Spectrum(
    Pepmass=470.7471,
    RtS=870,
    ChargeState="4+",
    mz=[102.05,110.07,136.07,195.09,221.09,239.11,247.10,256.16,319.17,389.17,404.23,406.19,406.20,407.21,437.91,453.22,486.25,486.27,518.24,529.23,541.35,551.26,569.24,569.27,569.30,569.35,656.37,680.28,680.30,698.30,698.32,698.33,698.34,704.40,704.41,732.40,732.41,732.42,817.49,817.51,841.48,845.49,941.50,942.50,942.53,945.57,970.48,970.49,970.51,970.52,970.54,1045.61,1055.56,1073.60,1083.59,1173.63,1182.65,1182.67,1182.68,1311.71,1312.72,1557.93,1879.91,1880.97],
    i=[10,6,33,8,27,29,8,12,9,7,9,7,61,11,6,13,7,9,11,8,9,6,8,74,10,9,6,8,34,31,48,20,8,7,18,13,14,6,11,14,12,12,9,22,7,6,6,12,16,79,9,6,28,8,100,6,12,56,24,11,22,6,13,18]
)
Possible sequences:
* THGLIREYIVEYSRSG | very likely, 90%
Mods: none
Molecular formula: C83H130N24O26
Monoisotopic mass: 1878.9588 Da
Explained intensity: 48%
Bond coverage: 8 of 15
From protein: Sortilin-related receptor (SORL1, Q92673)
Position in protein: 1679-1694
Protein's organism: Homo sapiens
Order not fixed by the main ion series: T1-H2, G3-E7, R14-G16
Fragment matches: 1083.59: b9, 569.27: y5, 406.20: y4, 1182.67: b10, 698.32: y6, 680.30: y6-H2O, 136.07: Imm-Y, 239.11: b2, 970.51: b8, 407.21: y4 13C, 1311.71: b11, 102.05: Imm-E, 319.17: y3, 404.23: b7++, 195.09: y4-NH3++, 942.53: a8, 389.17: y4-NH3, 656.37: b11++, 110.07: Imm-H, 551.26: y5-H2O, 437.91: b11+++

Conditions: The sample was sourced from Homo sapiens. Sample conditions: run type: fraction series; strain: IHW09061; material: HLA-homozygous B lymphoblastoid cells; medium: RPMI with 15% fetal bovine serum and sodium pyruvate; extract: HLA-DQ-bound peptides (SPVL3 antibody affinity eluate); fraction: RP-HPLC fraction 22. There was no protease digestion in this experiment. Instrument used: TripleTOF 5600.